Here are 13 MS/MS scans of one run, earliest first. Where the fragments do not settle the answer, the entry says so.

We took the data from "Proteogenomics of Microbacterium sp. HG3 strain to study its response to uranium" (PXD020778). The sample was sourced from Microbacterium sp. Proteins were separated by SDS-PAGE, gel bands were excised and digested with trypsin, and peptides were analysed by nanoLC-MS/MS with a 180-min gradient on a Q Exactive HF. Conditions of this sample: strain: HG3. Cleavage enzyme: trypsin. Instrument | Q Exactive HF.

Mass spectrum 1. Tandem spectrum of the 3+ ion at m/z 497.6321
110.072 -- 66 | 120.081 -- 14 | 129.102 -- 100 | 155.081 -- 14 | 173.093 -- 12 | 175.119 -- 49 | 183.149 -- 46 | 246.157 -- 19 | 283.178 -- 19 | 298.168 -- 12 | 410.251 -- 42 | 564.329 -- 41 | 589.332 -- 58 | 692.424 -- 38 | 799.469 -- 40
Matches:
#1 RPGVPGKPLTIEAR [90%]
Labelled peaks:
110.072 -- 66 = ? | 120.081 -- 14 = ? | 129.102 -- 100 = ? | 155.081 -- 14 = PG internal | 173.093 -- 12 = ? | 175.119 -- 49 = y1 | 183.149 -- 46 = ? | 246.157 -- 19 = y2 | 283.178 -- 19 = PGK internal | 298.168 -- 12 = ? | 410.251 -- 42 = b4 | 564.329 -- 41 = b6 | 589.332 -- 58 = y5 | 692.424 -- 38 = b7 | 799.469 -- 40 = y7

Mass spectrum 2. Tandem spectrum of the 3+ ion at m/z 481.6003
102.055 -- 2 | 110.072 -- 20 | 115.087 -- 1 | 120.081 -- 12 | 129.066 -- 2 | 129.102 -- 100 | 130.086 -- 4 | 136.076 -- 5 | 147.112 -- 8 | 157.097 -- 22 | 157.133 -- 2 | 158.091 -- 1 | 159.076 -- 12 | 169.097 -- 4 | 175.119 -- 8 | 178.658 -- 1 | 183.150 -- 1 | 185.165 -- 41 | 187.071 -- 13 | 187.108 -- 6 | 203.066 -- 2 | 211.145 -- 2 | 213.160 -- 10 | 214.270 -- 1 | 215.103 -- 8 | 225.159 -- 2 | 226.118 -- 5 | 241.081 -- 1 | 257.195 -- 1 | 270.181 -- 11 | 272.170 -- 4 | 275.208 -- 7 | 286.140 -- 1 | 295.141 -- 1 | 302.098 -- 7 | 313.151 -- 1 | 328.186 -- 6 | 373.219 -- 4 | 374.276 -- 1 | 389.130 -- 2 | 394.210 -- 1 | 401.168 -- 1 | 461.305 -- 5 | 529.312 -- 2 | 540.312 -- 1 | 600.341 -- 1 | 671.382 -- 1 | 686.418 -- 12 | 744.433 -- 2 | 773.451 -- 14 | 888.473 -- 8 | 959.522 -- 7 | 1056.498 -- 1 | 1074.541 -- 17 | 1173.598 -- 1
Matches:
#1 GVLVDADSPQSVKK [99%]
Labelled peaks:
102.055 -- 2 = ? | 110.072 -- 20 = ? | 115.087 -- 1 = ? | 120.081 -- 12 = ? | 129.066 -- 2 = ? | 129.102 -- 100 = a2 | 130.086 -- 4 = y1-NH3 | 136.076 -- 5 = ? | 147.112 -- 8 = y1 | 157.097 -- 22 = b2 | 157.133 -- 2 = ? | 158.091 -- 1 = ? | 159.076 -- 12 = DA-CO internal | 169.097 -- 4 = SV-H2O internal | 175.119 -- 8 = ? | 178.658 -- 1 = ? | 183.150 -- 1 = ? | 185.165 -- 41 = VL-CO internal | 187.071 -- 13 = DA internal | 187.108 -- 6 = SV internal | 203.066 -- 2 = DS internal | 211.145 -- 2 = ? | 213.160 -- 10 = VL internal | 214.270 -- 1 = ? | 215.103 -- 8 = VD internal | 225.159 -- 2 = ? | 226.118 -- 5 = PQ internal | 241.081 -- 1 = ? | 257.195 -- 1 = y2-H2O | 270.181 -- 11 = b3 | 272.170 -- 4 = ? | 275.208 -- 7 = y2 | 286.140 -- 1 = VDA internal | 295.141 -- 1 = SPQ-H2O internal | 302.098 -- 7 = DAD internal | 313.151 -- 1 = SPQ internal | 328.186 -- 6 = LVD internal | 373.219 -- 4 = ? | 374.276 -- 1 = y3 | 389.130 -- 2 = DADS internal | 394.210 -- 1 = ? | 401.168 -- 1 = VDAD internal | 461.305 -- 5 = y4 | 529.312 -- 2 = ? | 540.312 -- 1 = PQSVK internal | 600.341 -- 1 = ? | 671.382 -- 1 = ? | 686.418 -- 12 = y6 | 744.433 -- 2 = ? | 773.451 -- 14 = y7 | 888.473 -- 8 = y8 | 959.522 -- 7 = y9 | 1056.498 -- 1 = ? | 1074.541 -- 17 = y10 | 1173.598 -- 1 = y11

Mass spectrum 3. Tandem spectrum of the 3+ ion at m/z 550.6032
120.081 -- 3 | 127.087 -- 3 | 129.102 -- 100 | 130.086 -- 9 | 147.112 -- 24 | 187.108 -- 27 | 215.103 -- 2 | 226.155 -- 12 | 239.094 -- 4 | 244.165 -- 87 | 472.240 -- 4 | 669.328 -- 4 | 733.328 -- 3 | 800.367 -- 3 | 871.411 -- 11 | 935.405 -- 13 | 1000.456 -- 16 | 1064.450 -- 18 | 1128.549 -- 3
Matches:
#1 DVKEAM[+15.9949]SNLRMDPK [50%]
#2 DVKEAMSNLRM[+15.9949]DPK [35%]
Labelled peaks (best match):
120.081 -- 3 = ? | 127.087 -- 3 = ? | 129.102 -- 100 = y1-H2O | 130.086 -- 9 = y1-NH3 | 147.112 -- 24 = y1 | 187.108 -- 27 = a2 | 215.103 -- 2 = b2 | 226.155 -- 12 = y2-H2O | 239.094 -- 4 = ? | 244.165 -- 87 = y2 | 472.240 -- 4 = b4 | 669.328 -- 4 = ? | 733.328 -- 3 = ? | 800.367 -- 3 = ? | 871.411 -- 11 = ? | 935.405 -- 13 = ? | 1000.456 -- 16 = ? | 1064.450 -- 18 = ? | 1128.549 -- 3 = ?

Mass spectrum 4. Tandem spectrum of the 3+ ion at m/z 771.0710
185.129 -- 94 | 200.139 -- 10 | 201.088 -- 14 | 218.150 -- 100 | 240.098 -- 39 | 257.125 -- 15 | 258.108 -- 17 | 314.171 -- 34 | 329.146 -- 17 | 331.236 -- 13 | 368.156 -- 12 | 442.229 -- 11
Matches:
#1 IAEQQAQADKARAEGEAAAAIAK [60%]
Labelled peaks:
185.129 -- 94 = b2 | 200.139 -- 10 = y2-H2O | 201.088 -- 14 = AE internal | 218.150 -- 100 = y2 | 240.098 -- 39 = EQ-H2O internal | 257.125 -- 15 = QQ internal | 258.108 -- 17 = EQ internal | 314.171 -- 34 = b3 | 329.146 -- 17 = AEQ internal | 331.236 -- 13 = y3 | 368.156 -- 12 = ? | 442.229 -- 11 = b4

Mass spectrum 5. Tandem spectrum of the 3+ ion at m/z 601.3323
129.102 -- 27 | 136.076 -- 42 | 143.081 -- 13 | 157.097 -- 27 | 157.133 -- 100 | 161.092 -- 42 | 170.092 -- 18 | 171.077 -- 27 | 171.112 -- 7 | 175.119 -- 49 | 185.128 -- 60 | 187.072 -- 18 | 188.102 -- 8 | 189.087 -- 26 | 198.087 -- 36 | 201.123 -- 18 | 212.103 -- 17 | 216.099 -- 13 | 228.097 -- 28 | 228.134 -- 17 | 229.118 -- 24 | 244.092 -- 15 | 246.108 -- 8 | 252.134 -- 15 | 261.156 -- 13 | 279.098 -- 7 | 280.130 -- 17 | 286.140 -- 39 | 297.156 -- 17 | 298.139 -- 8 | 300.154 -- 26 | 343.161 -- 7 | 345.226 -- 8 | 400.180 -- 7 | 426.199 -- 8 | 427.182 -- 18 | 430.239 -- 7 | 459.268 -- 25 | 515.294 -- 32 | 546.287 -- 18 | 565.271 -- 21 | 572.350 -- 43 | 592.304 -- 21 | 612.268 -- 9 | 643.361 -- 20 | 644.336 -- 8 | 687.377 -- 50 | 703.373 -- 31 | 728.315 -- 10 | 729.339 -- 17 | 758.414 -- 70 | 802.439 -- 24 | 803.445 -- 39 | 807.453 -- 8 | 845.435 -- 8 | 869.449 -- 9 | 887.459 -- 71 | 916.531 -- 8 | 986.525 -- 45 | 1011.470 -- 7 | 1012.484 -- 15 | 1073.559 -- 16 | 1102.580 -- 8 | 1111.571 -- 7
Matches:
#1 TSGTAVTASVLEVRPTGR [90%]
Labelled peaks:
129.102 -- 27 = ? | 136.076 -- 42 = ? | 143.081 -- 13 = ? | 157.097 -- 27 = ? | 157.133 -- 100 = ? | 161.092 -- 42 = a2 | 170.092 -- 18 = ? | 171.077 -- 27 = b2-H2O | 171.112 -- 7 = ? | 175.119 -- 49 = y1 | 185.128 -- 60 = ? | 187.072 -- 18 = ? | 188.102 -- 8 = ? | 189.087 -- 26 = b2 | 198.087 -- 36 = ? | 201.123 -- 18 = ? | 212.103 -- 17 = ? | 216.099 -- 13 = ? | 228.097 -- 28 = b3-H2O | 228.134 -- 17 = ? | 229.118 -- 24 = ? | 244.092 -- 15 = ? | 246.108 -- 8 = b3 | 252.134 -- 15 = ? | 261.156 -- 13 = ? | 279.098 -- 7 = ? | 280.130 -- 17 = ? | 286.140 -- 39 = ? | 297.156 -- 17 = ? | 298.139 -- 8 = ? | 300.154 -- 26 = ? | 343.161 -- 7 = ? | 345.226 -- 8 = ? | 400.180 -- 7 = b5-H2O | 426.199 -- 8 = ? | 427.182 -- 18 = ? | 430.239 -- 7 = y4 | 459.268 -- 25 = ? | 515.294 -- 32 = ? | 546.287 -- 18 = ? | 565.271 -- 21 = ? | 572.350 -- 43 = ? | 592.304 -- 21 = ? | 612.268 -- 9 = ? | 643.361 -- 20 = y12^2+ | 644.336 -- 8 = ? | 687.377 -- 50 = ? | 703.373 -- 31 = ? | 728.315 -- 10 = ? | 729.339 -- 17 = ? | 758.414 -- 70 = ? | 802.439 -- 24 = ? | 803.445 -- 39 = ? | 807.453 -- 8 = y16^2+ | 845.435 -- 8 = ? | 869.449 -- 9 = ? | 887.459 -- 71 = ? | 916.531 -- 8 = ? | 986.525 -- 45 = ? | 1011.470 -- 7 = ? | 1012.484 -- 15 = ? | 1073.559 -- 16 = ? | 1102.580 -- 8 = ? | 1111.571 -- 7 = ?

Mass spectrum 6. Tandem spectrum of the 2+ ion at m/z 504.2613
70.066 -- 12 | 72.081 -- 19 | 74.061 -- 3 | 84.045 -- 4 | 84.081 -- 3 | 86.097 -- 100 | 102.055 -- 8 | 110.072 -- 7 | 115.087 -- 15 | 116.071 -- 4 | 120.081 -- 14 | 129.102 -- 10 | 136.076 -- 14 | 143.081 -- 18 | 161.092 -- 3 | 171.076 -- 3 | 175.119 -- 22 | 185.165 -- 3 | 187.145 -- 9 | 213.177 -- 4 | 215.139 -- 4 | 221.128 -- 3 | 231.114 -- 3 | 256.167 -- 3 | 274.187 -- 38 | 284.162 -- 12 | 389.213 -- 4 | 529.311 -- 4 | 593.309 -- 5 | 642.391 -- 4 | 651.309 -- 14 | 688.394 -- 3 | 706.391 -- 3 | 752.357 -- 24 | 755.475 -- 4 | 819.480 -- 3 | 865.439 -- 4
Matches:
#1 AALTFDDVR [99%]
Labelled peaks:
70.066 -- 12 = ? | 72.081 -- 19 = imm V | 74.061 -- 3 = imm T | 84.045 -- 4 = ? | 84.081 -- 3 = ? | 86.097 -- 100 = imm L/I | 102.055 -- 8 = ? | 110.072 -- 7 = ? | 115.087 -- 15 = a2 | 116.071 -- 4 = ? | 120.081 -- 14 = imm F | 129.102 -- 10 = ? | 136.076 -- 14 = ? | 143.081 -- 18 = b2 | 161.092 -- 3 = ? | 171.076 -- 3 = ? | 175.119 -- 22 = y1 | 185.165 -- 3 = ? | 187.145 -- 9 = LT-CO internal | 213.177 -- 4 = ? | 215.139 -- 4 = LT internal | 221.128 -- 3 = ? | 231.114 -- 3 = ? | 256.167 -- 3 = b3 | 274.187 -- 38 = y2 | 284.162 -- 12 = ? | 389.213 -- 4 = y3 | 529.311 -- 4 = ? | 593.309 -- 5 = ? | 642.391 -- 4 = ? | 651.309 -- 14 = y5 | 688.394 -- 3 = ? | 706.391 -- 3 = ? | 752.357 -- 24 = y6 | 755.475 -- 4 = ? | 819.480 -- 3 = ? | 865.439 -- 4 = y7

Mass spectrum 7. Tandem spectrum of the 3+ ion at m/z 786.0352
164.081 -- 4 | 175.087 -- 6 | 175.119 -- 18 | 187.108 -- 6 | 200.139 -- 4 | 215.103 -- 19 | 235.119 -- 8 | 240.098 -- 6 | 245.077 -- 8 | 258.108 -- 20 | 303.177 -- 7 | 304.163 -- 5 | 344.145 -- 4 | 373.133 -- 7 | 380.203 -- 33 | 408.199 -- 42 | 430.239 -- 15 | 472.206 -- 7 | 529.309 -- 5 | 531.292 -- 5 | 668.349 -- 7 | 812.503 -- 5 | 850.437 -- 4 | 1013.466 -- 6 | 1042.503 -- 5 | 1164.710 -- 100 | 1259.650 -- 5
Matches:
#1 VDEQVSGNDELQQM[+15.9949]VHNLER [90%]
Labelled peaks:
164.081 -- 4 = ? | 175.087 -- 6 = ? | 175.119 -- 18 = y1 | 187.108 -- 6 = a2 | 200.139 -- 4 = ? | 215.103 -- 19 = b2 | 235.119 -- 8 = ? | 240.098 -- 6 = ? | 245.077 -- 8 = ? | 258.108 -- 20 = ? | 303.177 -- 7 = ? | 304.163 -- 5 = y2 | 344.145 -- 4 = b3 | 373.133 -- 7 = DEQ internal | 380.203 -- 33 = ? | 408.199 -- 42 = ? | 430.239 -- 15 = ? | 472.206 -- 7 = b4 | 529.309 -- 5 = ? | 531.292 -- 5 = y4 | 668.349 -- 7 = y5 | 812.503 -- 5 = ? | 850.437 -- 4 = ? | 1013.466 -- 6 = ? | 1042.503 -- 5 = y8 | 1164.710 -- 100 = ? | 1259.650 -- 5 = ?
Looks chimeric with: AAAGHPAALLAVVPTGR [z=2] - b5 408.20, y4 430.24, y5 529.31, y8 812.50, y12 1164.71

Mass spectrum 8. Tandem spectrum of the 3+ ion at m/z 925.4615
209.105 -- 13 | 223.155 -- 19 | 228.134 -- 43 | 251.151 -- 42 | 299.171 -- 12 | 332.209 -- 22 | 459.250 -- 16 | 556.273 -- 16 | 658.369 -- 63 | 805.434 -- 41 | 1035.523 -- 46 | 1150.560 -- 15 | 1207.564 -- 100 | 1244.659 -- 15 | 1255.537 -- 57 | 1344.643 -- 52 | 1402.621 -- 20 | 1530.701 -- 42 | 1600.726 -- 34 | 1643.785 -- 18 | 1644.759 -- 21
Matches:
#1 AGVSTASVHAHIIGEHGDTEFPLWSR [90%]
Labelled peaks:
209.105 -- 13 = HA internal | 223.155 -- 19 = HI-CO internal | 228.134 -- 43 = b3 | 251.151 -- 42 = HI internal | 299.171 -- 12 = ? | 332.209 -- 22 = ? | 459.250 -- 16 = HAHI internal | 556.273 -- 16 = b7-H2O | 658.369 -- 63 = y5 | 805.434 -- 41 = y6 | 1035.523 -- 46 = y8 | 1150.560 -- 15 = y9 | 1207.564 -- 100 = y10 | 1244.659 -- 15 = b13 | 1255.537 -- 57 = ? | 1344.643 -- 52 = y11 | 1402.621 -- 20 = ? | 1530.701 -- 42 = y13 | 1600.726 -- 34 = ? | 1643.785 -- 18 = y14 | 1644.759 -- 21 = ?

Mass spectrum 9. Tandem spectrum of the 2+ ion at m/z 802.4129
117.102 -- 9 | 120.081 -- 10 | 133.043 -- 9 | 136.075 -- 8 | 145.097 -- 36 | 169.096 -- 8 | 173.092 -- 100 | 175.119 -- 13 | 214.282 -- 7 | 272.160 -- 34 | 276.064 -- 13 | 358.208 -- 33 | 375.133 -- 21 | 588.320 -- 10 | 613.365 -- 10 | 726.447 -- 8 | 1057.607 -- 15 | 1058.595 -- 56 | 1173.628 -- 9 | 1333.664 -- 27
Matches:
#1 TAVC[+57.0215]DPAYLAAIGPGK [90%]
Labelled peaks:
117.102 -- 9 = ? | 120.081 -- 10 = ? | 133.043 -- 9 = imm C(cam) | 136.075 -- 8 = imm Y | 145.097 -- 36 = a2 | 169.096 -- 8 = PA internal | 173.092 -- 100 = b2 | 175.119 -- 13 = ? | 214.282 -- 7 = ? | 272.160 -- 34 = b3 | 276.064 -- 13 = C[+57.0215]D internal | 358.208 -- 33 = y4 | 375.133 -- 21 = VC[+57.0215]D internal | 588.320 -- 10 = ? | 613.365 -- 10 = y7 | 726.447 -- 8 = y8 | 1057.607 -- 15 = y11 | 1058.595 -- 56 = ? | 1173.628 -- 9 = ? | 1333.664 -- 27 = ?

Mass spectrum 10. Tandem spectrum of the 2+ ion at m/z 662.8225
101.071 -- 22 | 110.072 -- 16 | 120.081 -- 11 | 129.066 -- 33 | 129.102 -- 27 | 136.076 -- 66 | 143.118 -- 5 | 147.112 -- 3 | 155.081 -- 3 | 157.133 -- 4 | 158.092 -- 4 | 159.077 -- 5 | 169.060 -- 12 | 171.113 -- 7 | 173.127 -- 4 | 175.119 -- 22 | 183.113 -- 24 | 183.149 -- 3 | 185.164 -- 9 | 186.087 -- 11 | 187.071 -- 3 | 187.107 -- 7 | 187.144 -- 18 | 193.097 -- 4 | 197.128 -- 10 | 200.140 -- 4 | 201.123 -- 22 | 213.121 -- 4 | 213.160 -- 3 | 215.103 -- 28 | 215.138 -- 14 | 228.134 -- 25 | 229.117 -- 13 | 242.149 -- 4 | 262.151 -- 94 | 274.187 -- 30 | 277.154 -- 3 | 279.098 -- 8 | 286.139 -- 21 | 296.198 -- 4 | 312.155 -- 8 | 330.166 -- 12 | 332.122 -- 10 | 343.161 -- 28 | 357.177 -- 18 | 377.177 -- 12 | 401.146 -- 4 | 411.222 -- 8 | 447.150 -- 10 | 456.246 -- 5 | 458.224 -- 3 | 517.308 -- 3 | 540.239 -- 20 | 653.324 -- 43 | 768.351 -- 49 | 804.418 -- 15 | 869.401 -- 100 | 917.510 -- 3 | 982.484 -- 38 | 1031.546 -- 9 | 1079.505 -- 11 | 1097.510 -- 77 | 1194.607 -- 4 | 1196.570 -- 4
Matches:
#1 GAVDLTDLYDSR [99%]
Labelled peaks:
101.071 -- 22 = a2 | 110.072 -- 16 = ? | 120.081 -- 11 = ? | 129.066 -- 33 = b2 | 129.102 -- 27 = ? | 136.076 -- 66 = imm Y | 143.118 -- 5 = AV-CO internal | 147.112 -- 3 = ? | 155.081 -- 3 = ? | 157.133 -- 4 = ? | 158.092 -- 4 = y1-NH3 | 159.077 -- 5 = ? | 169.060 -- 12 = ? | 171.113 -- 7 = AV internal | 173.127 -- 4 = ? | 175.119 -- 22 = y1 | 183.113 -- 24 = ? | 183.149 -- 3 = ? | 185.164 -- 9 = ? | 186.087 -- 11 = ? | 187.071 -- 3 = ? | 187.107 -- 7 = VD-CO internal | 187.144 -- 18 = LT-CO internal | 193.097 -- 4 = ? | 197.128 -- 10 = LT-H2O internal | 200.140 -- 4 = a3 | 201.123 -- 22 = DL-CO internal | 213.121 -- 4 = ? | 213.160 -- 3 = ? | 215.103 -- 28 = VD internal | 215.138 -- 14 = LT internal | 228.134 -- 25 = b3 | 229.117 -- 13 = DL internal | 242.149 -- 4 = ? | 262.151 -- 94 = y2 | 274.187 -- 30 = ? | 277.154 -- 3 = LY internal | 279.098 -- 8 = YD internal | 286.139 -- 21 = AVD internal | 296.198 -- 4 = ? | 312.155 -- 8 = DLT-H2O internal | 330.166 -- 12 = DLT internal | 332.122 -- 10 = ? | 343.161 -- 28 = b4 | 357.177 -- 18 = ? | 377.177 -- 12 = y3 | 401.146 -- 4 = ? | 411.222 -- 8 = ? | 447.150 -- 10 = ? | 456.246 -- 5 = b5 | 458.224 -- 3 = ? | 517.308 -- 3 = ? | 540.239 -- 20 = y4 | 653.324 -- 43 = y5 | 768.351 -- 49 = y6 | 804.418 -- 15 = ? | 869.401 -- 100 = y7 | 917.510 -- 3 = ? | 982.484 -- 38 = y8 | 1031.546 -- 9 = ? | 1079.505 -- 11 = y9-H2O | 1097.510 -- 77 = y9 | 1194.607 -- 4 = ? | 1196.570 -- 4 = y10

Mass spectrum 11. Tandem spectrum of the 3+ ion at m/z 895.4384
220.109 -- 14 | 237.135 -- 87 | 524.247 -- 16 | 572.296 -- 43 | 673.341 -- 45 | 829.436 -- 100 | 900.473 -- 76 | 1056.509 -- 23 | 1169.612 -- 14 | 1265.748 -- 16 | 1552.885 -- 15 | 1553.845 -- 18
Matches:
#1 ASGHPGTSTFLIEQDGWAGVTPNWR [90%]
Labelled peaks:
220.109 -- 14 = ? | 237.135 -- 87 = ? | 524.247 -- 16 = ? | 572.296 -- 43 = y4 | 673.341 -- 45 = y5 | 829.436 -- 100 = y7 | 900.473 -- 76 = y8 | 1056.509 -- 23 = b11 | 1169.612 -- 14 = b12 | 1265.748 -- 16 = ? | 1552.885 -- 15 = ? | 1553.845 -- 18 = ?

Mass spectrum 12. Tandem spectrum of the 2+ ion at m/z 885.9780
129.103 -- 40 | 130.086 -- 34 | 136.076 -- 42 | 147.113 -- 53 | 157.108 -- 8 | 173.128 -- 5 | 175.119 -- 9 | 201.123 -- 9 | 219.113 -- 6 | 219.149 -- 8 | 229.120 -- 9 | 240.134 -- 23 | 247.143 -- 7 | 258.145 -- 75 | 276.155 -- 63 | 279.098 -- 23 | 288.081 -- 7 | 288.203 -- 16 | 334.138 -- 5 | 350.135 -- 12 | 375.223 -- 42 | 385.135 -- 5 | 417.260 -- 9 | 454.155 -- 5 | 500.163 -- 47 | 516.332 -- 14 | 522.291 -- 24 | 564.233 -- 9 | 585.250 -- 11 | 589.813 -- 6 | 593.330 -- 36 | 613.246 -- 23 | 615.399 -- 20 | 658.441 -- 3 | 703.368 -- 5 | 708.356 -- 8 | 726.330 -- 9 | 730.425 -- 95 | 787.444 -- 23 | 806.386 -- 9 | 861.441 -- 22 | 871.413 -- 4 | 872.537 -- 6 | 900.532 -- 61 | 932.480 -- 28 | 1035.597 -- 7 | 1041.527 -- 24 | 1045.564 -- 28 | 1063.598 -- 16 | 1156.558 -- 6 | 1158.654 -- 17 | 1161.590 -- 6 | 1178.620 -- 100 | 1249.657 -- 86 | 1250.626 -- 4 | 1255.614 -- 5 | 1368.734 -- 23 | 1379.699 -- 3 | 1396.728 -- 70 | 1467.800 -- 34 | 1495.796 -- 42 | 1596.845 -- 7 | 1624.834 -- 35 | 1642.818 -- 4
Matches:
#1 RFIVVDGLYDAFVEK [99%]
Labelled peaks:
129.103 -- 40 = y1-H2O | 130.086 -- 34 = y1-NH3 | 136.076 -- 42 = imm Y | 147.113 -- 53 = y1 | 157.108 -- 8 = ? | 173.128 -- 5 = ? | 175.119 -- 9 = ? | 201.123 -- 9 = VE-CO internal | 219.113 -- 6 = AF internal | 219.149 -- 8 = FV-CO internal | 229.120 -- 9 = VE internal | 240.134 -- 23 = ? | 247.143 -- 7 = FV internal | 258.145 -- 75 = y2-H2O | 276.155 -- 63 = y2 | 279.098 -- 23 = YD internal | 288.081 -- 7 = ? | 288.203 -- 16 = ? | 334.138 -- 5 = DAF internal | 350.135 -- 12 = YDA internal | 375.223 -- 42 = y3 | 385.135 -- 5 = ? | 417.260 -- 9 = b3 | 454.155 -- 5 = ? | 500.163 -- 47 = ? | 516.332 -- 14 = b4 | 522.291 -- 24 = y4 | 564.233 -- 9 = ? | 585.250 -- 11 = ? | 589.813 -- 6 = b10^2+ | 593.330 -- 36 = y5 | 613.246 -- 23 = ? | 615.399 -- 20 = b5 | 658.441 -- 3 = ? | 703.368 -- 5 = ? | 708.356 -- 8 = y6 | 726.330 -- 9 = ? | 730.425 -- 95 = b6 | 787.444 -- 23 = b7 | 806.386 -- 9 = ? | 861.441 -- 22 = ? | 871.413 -- 4 = y7 | 872.537 -- 6 = a8 | 900.532 -- 61 = b8 | 932.480 -- 28 = ? | 1035.597 -- 7 = a9 | 1041.527 -- 24 = y9 | 1045.564 -- 28 = ? | 1063.598 -- 16 = b9 | 1156.558 -- 6 = y10 | 1158.654 -- 17 = ? | 1161.590 -- 6 = b10-NH3 | 1178.620 -- 100 = b10 | 1249.657 -- 86 = b11 | 1250.626 -- 4 = ? | 1255.614 -- 5 = y11 | 1368.734 -- 23 = a12 | 1379.699 -- 3 = b12-NH3 | 1396.728 -- 70 = b12 | 1467.800 -- 34 = a13 | 1495.796 -- 42 = b13 | 1596.845 -- 7 = y14-H2O | 1624.834 -- 35 = b14 | 1642.818 -- 4 = ?

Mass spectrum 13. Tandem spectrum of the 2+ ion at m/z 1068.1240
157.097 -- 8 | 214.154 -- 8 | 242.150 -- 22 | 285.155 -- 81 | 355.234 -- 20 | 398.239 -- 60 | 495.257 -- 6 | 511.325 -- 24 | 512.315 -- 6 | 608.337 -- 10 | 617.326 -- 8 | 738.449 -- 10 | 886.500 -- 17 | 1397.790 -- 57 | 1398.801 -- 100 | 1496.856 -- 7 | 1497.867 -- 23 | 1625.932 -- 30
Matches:
#1 GVQLIQVPTTVLGLVDAAVGGK [90%]
Labelled peaks:
157.097 -- 8 = b2 | 214.154 -- 8 = QL-CO internal | 242.150 -- 22 = QL internal | 285.155 -- 81 = b3 | 355.234 -- 20 = QLI internal | 398.239 -- 60 = b4 | 495.257 -- 6 = ? | 511.325 -- 24 = b5 | 512.315 -- 6 = ? | 608.337 -- 10 = ? | 617.326 -- 8 = y7 | 738.449 -- 10 = b7 | 886.500 -- 17 = y10 | 1397.790 -- 57 = y15 | 1398.801 -- 100 = ? | 1496.856 -- 7 = y16 | 1497.867 -- 23 = ? | 1625.932 -- 30 = ?